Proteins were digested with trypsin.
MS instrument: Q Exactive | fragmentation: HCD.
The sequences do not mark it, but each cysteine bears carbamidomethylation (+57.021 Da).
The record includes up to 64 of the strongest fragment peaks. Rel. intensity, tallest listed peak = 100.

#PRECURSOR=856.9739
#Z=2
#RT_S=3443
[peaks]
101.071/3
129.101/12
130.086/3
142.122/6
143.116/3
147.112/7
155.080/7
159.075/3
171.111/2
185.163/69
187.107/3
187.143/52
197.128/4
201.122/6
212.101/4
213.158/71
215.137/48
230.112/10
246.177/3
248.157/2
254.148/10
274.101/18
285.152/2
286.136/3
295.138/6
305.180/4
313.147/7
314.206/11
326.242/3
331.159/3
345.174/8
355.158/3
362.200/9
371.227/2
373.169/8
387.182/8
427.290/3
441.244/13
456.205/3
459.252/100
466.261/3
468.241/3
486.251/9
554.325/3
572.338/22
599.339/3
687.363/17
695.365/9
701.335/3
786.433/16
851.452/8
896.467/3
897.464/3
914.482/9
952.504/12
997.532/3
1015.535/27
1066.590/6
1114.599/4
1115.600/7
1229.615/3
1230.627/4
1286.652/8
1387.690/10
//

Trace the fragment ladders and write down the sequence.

The precursor at m/z 856.9739 with charge 2+ has a neutral mass of 1711.933 Da.

y series, read from the C-terminus, starting from water plus a proton (19.018):
y1 147.112: +128.094 = K
y2 248.157: +101.045 = T
y3 305.180: +57.023 = G
y4 362.200: +57.020 = G
y5 459.252: +97.052 = P
y6 572.338: +113.086 = L/I
y7 687.363: +115.025 = D
y8 786.433: +99.070 = V
y9 914.482: +128.049 = Q
y10 1015.535: +101.053 = T
y11 1114.599: +99.064 = V
y12 1229.615: +115.016 = D
y13 1286.652: +57.037 = G
y14 1387.690: +101.038 = T
What remains between the final y ion and the whole peptide (MH+)? 325.25 = an unresolved gap

The b series is read from the N-terminus and starts from a proton (1.007):
b2 213.158: +212.151 = a gap that fits L/I + V (order open)
b3 326.242: +113.084 = L/I
b4 427.290: +101.048 = T
b6 599.339: +172.049 = a gap that fits D + G (order open)

From these steps alone: <gap 212.151>LTGDVTQVDLPGGTK. I and L are not distinguished.

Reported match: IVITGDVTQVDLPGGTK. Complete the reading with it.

212.151: IV, 212.152 by calculation
Whole peptide: calculated 1711.936 Da, measured 1711.933.

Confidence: 99%
Fragment matches: 101.07 Q immonium, 129.10 y1-H2O, 130.09 y1-NH3, 147.11 y1, 155.08 internal PG, 159.08 internal TG, 185.16 a2, 201.12 internal VT, 212.10 internal PGG, 213.16 b2, 230.11 internal TQ, 248.16 y2, 274.10 internal TGD, 305.18 y3, 313.15 internal PGGT, 326.24 b3, 345.17 y4-NH3, 362.20 y4, 371.23 internal VITG, 373.17 internal TGDV, 387.18 internal ITGD, 427.29 b4, 441.24 y5-H2O, 459.25 y5, 554.33 y6-H2O, 572.34 y6, 599.34 b6, 687.36 y7, 786.43 y8, 896.47 y9-H2O, 897.46 y9-NH3, 914.48 y9, 997.53 y10-H2O, 1015.54 y10, 1114.60 y11, 1229.62 y12, 1230.63 y12 isotope, 1286.65 y13, 1387.69 y14
Further peaks fit a co-eluting peptide: TLVANM[Oxidation]ITGVTQGYVK, 2+, precursor 855.95. Ions: 215.14 b2, 246.18 y2, 314.21 b3, 466.26 y4, 695.37 y6, 851.45 y8, 952.50 y9